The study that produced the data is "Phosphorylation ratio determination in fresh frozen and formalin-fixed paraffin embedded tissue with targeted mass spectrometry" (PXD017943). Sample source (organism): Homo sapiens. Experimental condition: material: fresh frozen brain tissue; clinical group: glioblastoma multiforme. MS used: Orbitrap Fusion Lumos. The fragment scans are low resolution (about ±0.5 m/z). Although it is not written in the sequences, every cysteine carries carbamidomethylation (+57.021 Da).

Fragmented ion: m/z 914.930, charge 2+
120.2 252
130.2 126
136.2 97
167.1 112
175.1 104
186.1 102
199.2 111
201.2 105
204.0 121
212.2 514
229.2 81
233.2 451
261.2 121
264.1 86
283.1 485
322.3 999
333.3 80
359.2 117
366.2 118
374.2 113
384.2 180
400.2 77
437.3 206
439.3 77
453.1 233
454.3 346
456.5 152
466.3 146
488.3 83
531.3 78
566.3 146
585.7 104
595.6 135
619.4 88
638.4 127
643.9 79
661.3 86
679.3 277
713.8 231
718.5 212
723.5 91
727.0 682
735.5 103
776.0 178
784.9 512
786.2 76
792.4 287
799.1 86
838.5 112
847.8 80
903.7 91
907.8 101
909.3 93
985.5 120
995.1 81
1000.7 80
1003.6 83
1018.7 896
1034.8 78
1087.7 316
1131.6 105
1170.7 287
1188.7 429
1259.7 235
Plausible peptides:
1. LFPNATS[Phospho]PELLEDFR, probability 95%
Chemical formula: C80H122N19O28P; Calculated mass: 1827.8444 Da; Share of listed intensity explained: 43%; Backbone bonds with an ion: 9 of 14; Organism: Homo sapiens; Neutral mass: 1827.845 Da; Order not shown by the fragments: L1-F2, P3-A5, T6-S7, P8-E9
Fragment annotation:
ion	m/z
F immonium	120.2
y1	175.1
a2	233.2
b2	261.2
y2	322.3
y3	437.3
b4-H2O	454.3
y4	566.3
y10(2+)	643.9
y5	679.3
y13(2+)	784.9
y6	792.4
y8-H2O	1000.7
y8	1018.7
y10-H3PO4	1188.7
y11-H3PO4	1259.7